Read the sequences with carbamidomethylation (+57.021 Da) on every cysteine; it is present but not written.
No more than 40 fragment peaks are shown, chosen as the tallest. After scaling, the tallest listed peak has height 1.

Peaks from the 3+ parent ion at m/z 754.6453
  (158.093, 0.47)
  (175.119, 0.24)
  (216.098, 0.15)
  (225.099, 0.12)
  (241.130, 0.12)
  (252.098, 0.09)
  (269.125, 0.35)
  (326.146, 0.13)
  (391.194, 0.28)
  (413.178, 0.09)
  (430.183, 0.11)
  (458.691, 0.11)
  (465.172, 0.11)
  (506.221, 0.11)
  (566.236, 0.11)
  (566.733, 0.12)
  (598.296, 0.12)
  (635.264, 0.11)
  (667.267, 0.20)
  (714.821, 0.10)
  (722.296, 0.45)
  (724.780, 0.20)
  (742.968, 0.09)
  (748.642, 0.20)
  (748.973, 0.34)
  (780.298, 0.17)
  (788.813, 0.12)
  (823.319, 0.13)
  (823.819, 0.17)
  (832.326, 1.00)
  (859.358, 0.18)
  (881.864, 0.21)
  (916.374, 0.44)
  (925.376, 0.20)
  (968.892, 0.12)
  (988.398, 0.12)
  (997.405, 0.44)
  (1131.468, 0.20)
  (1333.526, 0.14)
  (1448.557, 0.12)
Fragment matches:
ion	m/z
y1 +R	175.119
y3 +SE	391.194
y4 +D	506.221
y5 +E	635.264
y6 +S	722.296
y7 +H	859.358
y7²⁺	430.183
y8 +G	916.374
y8²⁺	458.691
y10²⁺ +SQ	566.236
y12 +SD	1333.526
y12²⁺	667.267
y13 +D	1448.557
y13²⁺	724.780
y14²⁺ +Q	788.813
y15²⁺ +S	832.326
y16²⁺ +V	881.864
y17²⁺ +S	925.376
y18²⁺ +S	968.892
y19²⁺ +G	997.405
b2 +(+26)-NQ	269.125
b3 +G	326.146
b4 +S	413.178
y1-NH3	158.093
y14-NH3²⁺	780.298
y15-H2O²⁺	823.319
y15-NH3²⁺	823.819
y19-H2O²⁺	988.398
b2-NH3	252.098
a2	241.130
p-H2O³⁺	748.642
p-NH3³⁺	748.973
p²⁺	1131.468
int SQ	216.098
int HS	225.099
y10²⁺ iso1	566.733
Possible identities:
- (+26)-NQGSSVSQDSDSQGHSEDSER - 85%
Modified residues: an acetaldehyde adduct on the N-terminus
Calculated monoisotopic mass: 2260.9065 Da
Precursor mass error: +3.4 ppm
Intensity explained: 95%
Bonds covered: 16 of 20
Protein: Filaggrin (FLG, P20930)
Protein's organism: Homo sapiens
Measured neutral mass: 2260.914 Da

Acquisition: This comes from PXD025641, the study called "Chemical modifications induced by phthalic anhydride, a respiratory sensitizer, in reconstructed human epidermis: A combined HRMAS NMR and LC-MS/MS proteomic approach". Sample from Homo sapiens. Conditions of this sample: material: reconstructed human epidermis. Proteins were subjected to digestion with trypsin. Analysis was carried out on Q Exactive HF.